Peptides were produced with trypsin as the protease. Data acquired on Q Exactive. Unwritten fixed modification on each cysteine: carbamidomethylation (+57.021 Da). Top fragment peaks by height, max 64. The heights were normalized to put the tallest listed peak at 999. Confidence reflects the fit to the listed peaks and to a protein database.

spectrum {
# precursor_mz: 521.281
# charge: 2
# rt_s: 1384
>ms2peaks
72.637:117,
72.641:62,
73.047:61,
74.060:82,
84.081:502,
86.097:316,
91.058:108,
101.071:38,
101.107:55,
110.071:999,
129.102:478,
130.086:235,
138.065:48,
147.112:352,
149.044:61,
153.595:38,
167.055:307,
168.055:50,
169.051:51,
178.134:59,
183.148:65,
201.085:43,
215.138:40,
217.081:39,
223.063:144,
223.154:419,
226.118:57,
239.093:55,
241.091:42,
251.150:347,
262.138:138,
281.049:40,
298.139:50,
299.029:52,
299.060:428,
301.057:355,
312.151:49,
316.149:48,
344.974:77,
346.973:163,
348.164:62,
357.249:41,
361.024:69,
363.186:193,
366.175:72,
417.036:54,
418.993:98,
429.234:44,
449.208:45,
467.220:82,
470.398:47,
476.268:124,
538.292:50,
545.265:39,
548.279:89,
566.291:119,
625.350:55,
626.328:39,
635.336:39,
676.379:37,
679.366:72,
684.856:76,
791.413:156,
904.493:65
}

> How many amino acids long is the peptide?
9 amino acid residues.

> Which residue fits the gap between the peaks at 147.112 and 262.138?
Peak-to-peak difference 115.026; matches aspartate (D), residue mass 115.027.

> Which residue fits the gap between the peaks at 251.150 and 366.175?
The spacing comes out at 115.025. That corresponds to aspartate (D), residue mass 115.027.

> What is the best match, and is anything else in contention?
HLDTVLTDK
ID confidence: secure

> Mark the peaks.
74.060 imm(T) | 84.081 imm(K-NH3) | 86.097 imm(L/I) | 101.107 imm(K) | 110.071 imm(H) | 129.102 y_1-H2O | 130.086 y_1-NH3 | 147.112 y_1 | 215.138 LT internal | 217.081 DT internal | 223.154 a_2 | 251.150 b_2 | 262.138 y_2 | 298.139 DTV-H2O internal | 316.149 DTV internal | 348.164 b_3-H2O | 363.186 y_3 | 366.175 b_3 | 429.234 LDTV internal | 449.208 b_4-H2O | 467.220 b_4 | 476.268 y_4 | 538.292 a_5 | 548.279 b_5-H2O | 566.291 b_5 | 676.379 y_6 | 679.366 b_6 | 791.413 y_7 | 904.493 y_8

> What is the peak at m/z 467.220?
The ion at m/z 467.220 is b_4, corresponding to the first 4 residues (HLDT), charge 1+.

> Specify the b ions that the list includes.
b2, b3, b4, b5 and b6.

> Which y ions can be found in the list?
y1, y2, y3, y4, y6, y7 and y8.

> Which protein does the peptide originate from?
Pyruvate decarboxylase (cfp, A0A0K2GF34), residues 368 to 376.